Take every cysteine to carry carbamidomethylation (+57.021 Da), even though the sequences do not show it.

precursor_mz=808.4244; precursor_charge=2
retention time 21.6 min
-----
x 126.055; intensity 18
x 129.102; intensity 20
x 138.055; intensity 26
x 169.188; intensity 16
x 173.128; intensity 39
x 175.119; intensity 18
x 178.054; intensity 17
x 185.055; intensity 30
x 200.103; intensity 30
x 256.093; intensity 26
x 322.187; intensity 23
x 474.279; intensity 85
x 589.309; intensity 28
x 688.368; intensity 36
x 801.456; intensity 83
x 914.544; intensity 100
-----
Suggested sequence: DSAQNSVIIVDKNGR (confidence 90%)
Mods: none | Elemental formula: C66H114N22O25 | Calculated monoisotopic mass: 1614.8325 Da | Explained intensity: 73% | Backbone bonds with an ion: 6 of 14 | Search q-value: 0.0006 | Source protein: Transferrin receptor protein 1 (TFRC, P02786) | Location: 194-208 | Species: Homo sapiens | Order not shown by the fragments: D1-V7, K12-G14
What each peak is:
- 914.544: y8
- 474.279: y4
- 801.456: y7
- 688.368: y6
- 185.055: b2-H2O
- 200.103: int(AQ)
- 589.309: y5
- 256.093: b3-H2O
- 175.119: y1

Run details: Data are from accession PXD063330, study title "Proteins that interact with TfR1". Sample species: Homo sapiens. The proteins were cleaved with trypsin. Note that the data were acquired on Q Exactive with HCD fragmentation.